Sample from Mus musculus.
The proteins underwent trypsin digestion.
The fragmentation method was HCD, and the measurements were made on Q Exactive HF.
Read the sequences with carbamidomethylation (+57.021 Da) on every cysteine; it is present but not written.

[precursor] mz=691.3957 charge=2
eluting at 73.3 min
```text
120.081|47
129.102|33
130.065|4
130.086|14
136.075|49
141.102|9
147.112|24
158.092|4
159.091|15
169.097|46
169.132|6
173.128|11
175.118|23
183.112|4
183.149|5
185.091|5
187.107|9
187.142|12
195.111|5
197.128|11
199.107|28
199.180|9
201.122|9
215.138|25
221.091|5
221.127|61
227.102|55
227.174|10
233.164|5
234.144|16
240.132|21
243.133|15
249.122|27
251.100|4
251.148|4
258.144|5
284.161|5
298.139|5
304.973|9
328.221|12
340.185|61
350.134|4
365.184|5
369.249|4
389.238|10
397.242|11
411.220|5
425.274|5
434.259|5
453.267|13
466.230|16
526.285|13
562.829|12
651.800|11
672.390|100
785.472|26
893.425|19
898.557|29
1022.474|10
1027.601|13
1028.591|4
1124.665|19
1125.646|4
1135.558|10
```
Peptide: VSAPELIPSVLEK 99%
Mods: none | Monoisotopic mass: 1380.7864 Da | Precursor error: -6.9 ppm | Matched intensity: 44% | Backbone bonds with an ion: 8 of 12 | Source protein: Kinetochore-associated protein 1 (Kntc1, Q8C3Y4) | Location: 727-739 | Observed mass: 1380.777 Da
Ions assigned:
* 147.11 = y1
* 389.24 = y3
* 672.39 = y6
* 785.47 = y7
* 898.56 = y8
* 1027.60 = y9
* 562.83 = y10(2+)
* 187.11 = b2
* 258.14 = b3
* 129.10 = y1-H2O
* 130.09 = y1-NH3
* 169.10 = b2-H2O
* 240.13 = b3-H2O
* 466.23 = b5-H2O
* 284.16 = int PSV
* 298.14 = int APE
* 340.19 = int PEL
* 397.24 = int IPSV
* 411.22 = int APEL
* 453.27 = int PELI
* 526.29 = int PSVLE